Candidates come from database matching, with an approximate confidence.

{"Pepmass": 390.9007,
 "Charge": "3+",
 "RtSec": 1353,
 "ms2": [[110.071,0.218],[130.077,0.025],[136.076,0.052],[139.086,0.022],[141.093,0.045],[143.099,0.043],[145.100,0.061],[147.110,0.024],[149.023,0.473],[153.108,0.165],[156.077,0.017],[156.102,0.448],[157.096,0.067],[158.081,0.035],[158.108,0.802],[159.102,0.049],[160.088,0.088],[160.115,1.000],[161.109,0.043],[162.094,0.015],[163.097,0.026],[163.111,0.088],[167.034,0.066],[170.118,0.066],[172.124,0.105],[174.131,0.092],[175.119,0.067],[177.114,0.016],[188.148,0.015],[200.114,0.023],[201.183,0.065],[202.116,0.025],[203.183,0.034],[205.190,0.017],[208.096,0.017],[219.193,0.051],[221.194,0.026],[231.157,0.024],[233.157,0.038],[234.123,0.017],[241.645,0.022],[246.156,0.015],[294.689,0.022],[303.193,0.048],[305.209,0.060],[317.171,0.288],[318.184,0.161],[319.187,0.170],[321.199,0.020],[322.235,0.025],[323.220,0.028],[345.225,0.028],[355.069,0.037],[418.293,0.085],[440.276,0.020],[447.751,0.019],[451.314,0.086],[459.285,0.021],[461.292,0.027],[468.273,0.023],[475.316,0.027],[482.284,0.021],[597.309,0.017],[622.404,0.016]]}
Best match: [iTRAQ8plex]-IGVDHVAR, probability 0.90
PTMs: an iTRAQ 8-plex tag on the N-terminus
Molecular formula: C44[13C]7H87N16[15N]O14
Error: -1.8 ppm
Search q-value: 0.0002
Precursor neutral mass: 1169.680 Da
Assignments: {"imm H": 110.071, "b1": 418.293, "y1": 175.119, "y3": 345.225, "b2": 475.316, "y4^2": 241.645, "y4": 482.284, "y5": 597.309, "y2": 246.156}

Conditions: The sample derives from Penaeus vannamei. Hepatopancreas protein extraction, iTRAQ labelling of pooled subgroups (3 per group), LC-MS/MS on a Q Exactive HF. Sample details: material: hepatopancreas; treatment: white spot syndrome virus infection; time: 12 h post infection. Digestion protease: trypsin. Tandem mass spectra were obtained on Q Exactive HF.